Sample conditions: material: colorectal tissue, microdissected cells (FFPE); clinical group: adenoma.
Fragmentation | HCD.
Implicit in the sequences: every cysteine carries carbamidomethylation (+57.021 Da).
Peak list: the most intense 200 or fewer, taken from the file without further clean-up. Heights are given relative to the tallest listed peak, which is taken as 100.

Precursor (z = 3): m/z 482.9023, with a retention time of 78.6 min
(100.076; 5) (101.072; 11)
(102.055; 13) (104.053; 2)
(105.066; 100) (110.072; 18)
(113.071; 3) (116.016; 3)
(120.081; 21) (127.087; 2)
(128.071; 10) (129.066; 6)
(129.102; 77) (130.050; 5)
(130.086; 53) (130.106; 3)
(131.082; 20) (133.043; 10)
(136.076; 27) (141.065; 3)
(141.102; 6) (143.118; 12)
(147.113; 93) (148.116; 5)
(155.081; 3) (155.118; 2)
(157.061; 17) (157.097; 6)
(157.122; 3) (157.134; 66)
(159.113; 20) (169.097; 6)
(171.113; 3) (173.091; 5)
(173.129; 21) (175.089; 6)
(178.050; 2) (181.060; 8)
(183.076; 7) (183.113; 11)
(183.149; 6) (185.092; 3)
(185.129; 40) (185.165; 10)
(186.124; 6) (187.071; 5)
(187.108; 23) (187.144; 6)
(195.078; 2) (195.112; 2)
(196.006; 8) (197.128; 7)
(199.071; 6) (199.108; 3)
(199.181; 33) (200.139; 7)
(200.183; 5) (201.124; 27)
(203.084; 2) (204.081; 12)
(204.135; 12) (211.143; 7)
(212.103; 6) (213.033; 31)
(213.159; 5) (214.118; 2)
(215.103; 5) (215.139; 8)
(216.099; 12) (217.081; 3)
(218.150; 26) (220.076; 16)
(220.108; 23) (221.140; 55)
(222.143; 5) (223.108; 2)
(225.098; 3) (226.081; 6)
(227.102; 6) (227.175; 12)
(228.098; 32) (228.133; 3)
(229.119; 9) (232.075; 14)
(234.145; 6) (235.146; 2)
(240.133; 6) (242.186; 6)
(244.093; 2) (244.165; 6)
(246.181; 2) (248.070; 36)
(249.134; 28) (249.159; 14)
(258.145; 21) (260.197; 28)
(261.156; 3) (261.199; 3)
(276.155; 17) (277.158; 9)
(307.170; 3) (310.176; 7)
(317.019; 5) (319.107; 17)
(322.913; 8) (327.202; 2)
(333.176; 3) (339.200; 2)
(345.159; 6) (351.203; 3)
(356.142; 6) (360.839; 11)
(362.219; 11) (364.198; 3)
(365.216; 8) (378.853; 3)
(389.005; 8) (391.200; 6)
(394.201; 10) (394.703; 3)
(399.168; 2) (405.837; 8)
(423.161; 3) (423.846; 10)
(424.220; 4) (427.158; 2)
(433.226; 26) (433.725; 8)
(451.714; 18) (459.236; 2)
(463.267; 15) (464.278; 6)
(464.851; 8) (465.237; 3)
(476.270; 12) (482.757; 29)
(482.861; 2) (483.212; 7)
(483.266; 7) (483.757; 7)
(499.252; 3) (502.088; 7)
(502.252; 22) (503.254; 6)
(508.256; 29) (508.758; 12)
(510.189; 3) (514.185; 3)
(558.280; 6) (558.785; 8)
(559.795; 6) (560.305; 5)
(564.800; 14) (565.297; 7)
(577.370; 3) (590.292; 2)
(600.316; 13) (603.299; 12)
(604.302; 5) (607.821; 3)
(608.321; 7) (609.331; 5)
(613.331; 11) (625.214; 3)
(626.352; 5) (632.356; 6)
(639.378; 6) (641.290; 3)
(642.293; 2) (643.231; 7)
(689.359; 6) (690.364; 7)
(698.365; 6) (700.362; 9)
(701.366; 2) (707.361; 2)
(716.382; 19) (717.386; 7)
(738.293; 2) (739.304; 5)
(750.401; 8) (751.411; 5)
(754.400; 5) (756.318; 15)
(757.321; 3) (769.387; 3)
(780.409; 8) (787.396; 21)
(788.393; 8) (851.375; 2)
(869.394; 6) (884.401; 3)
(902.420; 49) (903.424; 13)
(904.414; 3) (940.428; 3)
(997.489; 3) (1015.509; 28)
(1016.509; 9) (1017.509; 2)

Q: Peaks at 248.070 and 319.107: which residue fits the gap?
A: The match is alanine (A): gap 71.037, residue mass 71.037.

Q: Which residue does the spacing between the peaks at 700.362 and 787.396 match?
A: The match is serine (S): gap 87.034, residue mass 87.032.

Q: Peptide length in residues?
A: 13 amino acid residues.

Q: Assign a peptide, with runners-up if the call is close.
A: SCALLDSSHSELK (confident)

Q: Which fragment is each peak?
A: 147.11 [y1], 260.20 [y2], 476.27 [y4], 613.33 [y5], 307.17 [y5^2], 700.36 [y6], 787.40 [y7], 394.20 [y7^2], 902.42 [y8], 451.71 [y8^2], 1015.51 [y9], 508.26 [y9^2], 564.80 [y10^2], 600.32 [y11^2], 248.07 [b2], 319.11 [b3], 129.10 [y1-H2O], 130.09 [y1-NH3], 242.19 [y2-H2O], 769.39 [y7-H2O], 997.49 [y9-H2O], 499.25 [y9-H2O^2], 220.08 [a2], 345.16 [int. CAL], 427.16 [int. DSSH], 102.06 [Imm-E], 110.07 [Imm-H], 133.04 [Imm-C(cam)], 130.11 [y1-H2O 13C], 148.12 [y1 13C], 261.20 [y2 13C], 394.70 [y7^2 13C], 508.76 [y9^2 13C], 565.30 [y10^2 13C], 701.37 [y6 13C], 788.39 [y7 13C], 903.42 [y8 13C], 1016.51 [y9 13C], 1017.51 [y9 13C2]

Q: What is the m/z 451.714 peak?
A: The peak at m/z 451.714 is the ion y8^2, which here means the last 8 residues (DSSHSELK), charge 2+.

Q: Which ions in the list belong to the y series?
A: y1, y2, y4, y5, y6, y7, y8, y9, y10 and y11.

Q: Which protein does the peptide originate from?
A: Protein PML (PML, P29590), residues 214 to 226.